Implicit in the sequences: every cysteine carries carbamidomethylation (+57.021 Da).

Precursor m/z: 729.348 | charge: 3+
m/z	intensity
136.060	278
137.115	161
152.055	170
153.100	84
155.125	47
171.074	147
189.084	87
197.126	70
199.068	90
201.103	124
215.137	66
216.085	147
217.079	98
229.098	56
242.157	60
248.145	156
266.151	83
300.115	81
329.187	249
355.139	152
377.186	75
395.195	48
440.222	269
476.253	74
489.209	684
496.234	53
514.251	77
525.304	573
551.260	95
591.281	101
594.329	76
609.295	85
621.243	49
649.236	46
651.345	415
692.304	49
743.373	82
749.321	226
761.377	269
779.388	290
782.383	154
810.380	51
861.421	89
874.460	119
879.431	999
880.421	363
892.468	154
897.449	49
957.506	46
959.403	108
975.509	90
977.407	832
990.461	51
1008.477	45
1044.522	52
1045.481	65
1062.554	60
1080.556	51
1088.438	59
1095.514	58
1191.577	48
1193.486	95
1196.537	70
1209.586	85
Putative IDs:
* EK(+8)EVDGLLTSEPMGS(ph)PVSSK(+8), near certain, 99%
Modifications: a heavy SILAC label on K2, phosphorylation on S15 and a heavy SILAC label on K20
Source protein: Ataxin-2-like protein (ATXN2L, Q8WWM7)
Residues: 580-599
Precursor neutral mass: 2185.022 Da
Order taken from the database: E1-K2, V4-D5, G6-L7, P12-M13, P16-V17
Fragment annotation: 879.431 -> y9-H3PO4 | 977.407 -> y9 | 489.209 -> y9^2 | 525.304 -> y5 | 651.345 -> y7-H3PO4 | 880.421 -> b17-H3PO4^2 | 779.388 -> b7 | 440.222 -> y9-H3PO4^2 | 761.377 -> b7-H2O | 329.187 -> y3 | 749.321 -> y7 | 137.115 -> y1-H2O | 248.145 -> b2-H2O | 892.468 -> b8 | 782.383 -> y8-H3PO4 | 171.074 -> int. TS-H2O | 201.103 -> int. PM-CO | 874.460 -> b8-H2O | 959.403 -> y9-H2O | 591.281 -> b5-H2O | 217.079 -> int. SE | 1193.486 -> y11 | 975.509 -> b9-H2O | 199.068 -> int. SE-H2O | 189.084 -> int. TS | 1209.586 -> b11 | 609.295 -> b5 | 266.151 -> b2 | 594.329 -> y6-H3PO4 | 377.186 -> b3-H2O | 476.253 -> b4-H2O | 197.126 -> int. PV | 1196.537 -> y12-H3PO4 | 215.137 -> int. LT | 1062.554 -> b10-H2O | 242.157 -> y2 | 1088.438 -> y10-H2O | 1095.514 -> y11-H3PO4 | 229.098 -> int. PM | 1080.556 -> b10 | 692.304 -> y6 | 395.195 -> b3 | 1191.577 -> b11-H2O | 155.125 -> y1 | 649.236 -> int. PMGS(ph)PV | 1008.477 -> y10-H3PO4

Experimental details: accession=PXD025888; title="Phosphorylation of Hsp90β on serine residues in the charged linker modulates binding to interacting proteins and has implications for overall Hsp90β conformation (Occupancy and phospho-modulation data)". Sampled organism(s): Homo sapiens. For these measurements the instrument was Orbitrap Fusion.